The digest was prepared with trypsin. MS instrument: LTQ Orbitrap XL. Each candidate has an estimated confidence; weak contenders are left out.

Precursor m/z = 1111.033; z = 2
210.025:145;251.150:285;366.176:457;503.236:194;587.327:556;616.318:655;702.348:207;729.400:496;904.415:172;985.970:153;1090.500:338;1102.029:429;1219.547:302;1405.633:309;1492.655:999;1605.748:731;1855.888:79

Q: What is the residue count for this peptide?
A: A total of 19 residues.

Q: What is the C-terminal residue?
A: Arginine, written R.

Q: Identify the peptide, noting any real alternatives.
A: {"HLDHLLSWESVSDDAVNQR": "very strong, 99%"}

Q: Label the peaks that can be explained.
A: 1492.655 is y13, 1605.748 is y14, 616.318 is b5, 587.327 is y5, 729.400 is b6, 366.176 is b3, 1102.029 is p-18(2+), 1090.500 is y10, 1405.633 is y12, 1219.547 is y11, 251.150 is b2, 702.348 is y6, 503.236 is b4, 904.415 is y8, 985.970 is y17(2+), 1855.888 is y16